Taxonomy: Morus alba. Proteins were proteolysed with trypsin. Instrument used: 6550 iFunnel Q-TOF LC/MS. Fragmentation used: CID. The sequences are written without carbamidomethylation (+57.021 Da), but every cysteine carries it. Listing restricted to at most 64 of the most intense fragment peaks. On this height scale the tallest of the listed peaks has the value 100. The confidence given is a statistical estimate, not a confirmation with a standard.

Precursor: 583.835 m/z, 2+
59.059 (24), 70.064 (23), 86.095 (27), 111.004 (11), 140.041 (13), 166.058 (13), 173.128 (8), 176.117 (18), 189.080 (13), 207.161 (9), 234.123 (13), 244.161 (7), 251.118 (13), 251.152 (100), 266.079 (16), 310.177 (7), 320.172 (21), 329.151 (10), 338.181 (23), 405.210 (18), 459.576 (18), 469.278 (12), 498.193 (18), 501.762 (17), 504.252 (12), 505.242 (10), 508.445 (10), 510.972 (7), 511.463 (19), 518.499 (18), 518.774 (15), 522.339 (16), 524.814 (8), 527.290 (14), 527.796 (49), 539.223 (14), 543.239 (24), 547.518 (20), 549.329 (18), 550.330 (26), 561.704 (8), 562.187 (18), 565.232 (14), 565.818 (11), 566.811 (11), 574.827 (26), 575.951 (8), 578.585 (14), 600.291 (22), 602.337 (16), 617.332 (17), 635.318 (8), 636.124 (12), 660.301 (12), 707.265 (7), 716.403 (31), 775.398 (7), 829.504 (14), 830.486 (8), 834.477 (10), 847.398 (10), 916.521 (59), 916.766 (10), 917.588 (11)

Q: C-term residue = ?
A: R, arginine.

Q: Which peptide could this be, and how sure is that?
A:
* LHSLVLTNNR 0.99

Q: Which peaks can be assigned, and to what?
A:
86.095 → immonium L/I
251.152 → b2
320.172 → b3-18
338.181 → b3
504.252 → y4
518.774 → y9-17^2
522.339 → a5
527.290 → y9^2
550.330 → b5
574.827 → p-18^2
617.332 → y5
716.403 → y6
829.504 → y7
916.521 → y8

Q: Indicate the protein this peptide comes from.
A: U2 small nuclear ribonucleoprotein A (L484_004697, W9S9M5, Morus notabilis), residues 90 to 99.

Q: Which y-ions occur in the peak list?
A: y4, y5, y6, y7, y8 and y9.